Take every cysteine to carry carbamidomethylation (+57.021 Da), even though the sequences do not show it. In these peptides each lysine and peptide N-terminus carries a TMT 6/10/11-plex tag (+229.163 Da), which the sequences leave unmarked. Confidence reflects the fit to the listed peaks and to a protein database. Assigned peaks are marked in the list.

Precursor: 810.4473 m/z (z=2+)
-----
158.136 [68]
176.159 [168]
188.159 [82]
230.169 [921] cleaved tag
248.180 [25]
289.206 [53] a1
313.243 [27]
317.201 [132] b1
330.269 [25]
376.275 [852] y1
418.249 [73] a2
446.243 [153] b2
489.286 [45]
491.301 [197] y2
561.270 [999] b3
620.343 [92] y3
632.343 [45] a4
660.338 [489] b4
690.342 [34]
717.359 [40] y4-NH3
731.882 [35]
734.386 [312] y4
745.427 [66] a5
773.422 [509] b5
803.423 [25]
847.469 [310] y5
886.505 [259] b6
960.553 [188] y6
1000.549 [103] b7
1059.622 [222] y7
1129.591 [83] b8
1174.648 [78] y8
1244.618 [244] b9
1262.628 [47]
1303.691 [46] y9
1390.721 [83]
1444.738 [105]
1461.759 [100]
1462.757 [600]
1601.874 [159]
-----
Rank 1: SEDVIINEDK [99%]
Molecular formula: C64[13C]8H120N14[15N]2O25; Theoretical neutral mass: 1618.8820 Da; From protein: Titin-like (NEMVEDRAFT_v1g198679, A7RL36); Protein positions: 947-956; Taxon: Nematostella vectensis; Measured neutral mass: 1618.880 Da; Residues whose order the peaks leave open: none

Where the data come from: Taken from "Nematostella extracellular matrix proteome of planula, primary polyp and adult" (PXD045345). Biological source: Nematostella vectensis. Experimental condition: material: decellularized mesoglea (extracellular matrix). The proteins underwent trypsin digestion. MS/MS acquired on Q Exactive.